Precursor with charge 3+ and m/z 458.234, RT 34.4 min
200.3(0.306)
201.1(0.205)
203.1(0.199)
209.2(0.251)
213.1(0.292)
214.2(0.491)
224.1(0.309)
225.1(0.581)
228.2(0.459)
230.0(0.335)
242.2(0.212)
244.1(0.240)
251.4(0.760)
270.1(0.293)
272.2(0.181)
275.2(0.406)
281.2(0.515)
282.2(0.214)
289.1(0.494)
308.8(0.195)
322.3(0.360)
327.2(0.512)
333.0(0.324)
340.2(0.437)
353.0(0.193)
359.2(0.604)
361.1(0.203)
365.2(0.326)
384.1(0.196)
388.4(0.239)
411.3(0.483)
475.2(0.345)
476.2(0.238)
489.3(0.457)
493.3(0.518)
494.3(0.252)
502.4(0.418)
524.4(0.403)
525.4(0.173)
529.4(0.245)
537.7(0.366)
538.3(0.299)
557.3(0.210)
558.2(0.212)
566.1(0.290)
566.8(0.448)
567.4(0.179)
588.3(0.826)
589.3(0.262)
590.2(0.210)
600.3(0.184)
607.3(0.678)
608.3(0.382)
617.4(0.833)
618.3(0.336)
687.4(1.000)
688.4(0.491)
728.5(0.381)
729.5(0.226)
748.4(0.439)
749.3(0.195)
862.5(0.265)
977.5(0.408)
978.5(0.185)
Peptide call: QLGPDNMDNLKK
Confidence in the match: 99%
Other candidates: none in contention
Share of listed intensity explained: 33%
Bond coverage: 9 of 11
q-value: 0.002
Stretches of unproven order: Q1-L2
Peak annotations: a2+ at 214.2, b2+ at 242.2, y2+ at 275.2, b3-H2O+ at 281.2, y9+++ at 359.2, y3+ at 388.4, y8++ at 489.3, b9++ or b5-H2O+ at 493.3, y4+ at 502.4, y9++ at 537.7, y10-H2O++ at 557.3, y10++ at 566.8, y5+ at 617.4, y5+ 13C at 618.3, y6+ at 748.4, y6+ 13C at 749.3, y7+ at 862.5, y8+ at 977.5, y8+ 13C at 978.5

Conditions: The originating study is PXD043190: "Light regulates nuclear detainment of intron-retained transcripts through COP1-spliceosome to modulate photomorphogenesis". The sample derives from Arabidopsis thaliana. Sample details: genotype: DCS6 overexpression (YFP tag); treatment: immunoprecipitation bait DCS6 (YFP tag). Proteolysis was carried out with trypsin. MS/MS on Orbitrap Fusion, fragmentation by HCD. Expect fragment mass errors of up to 0.5 m/z.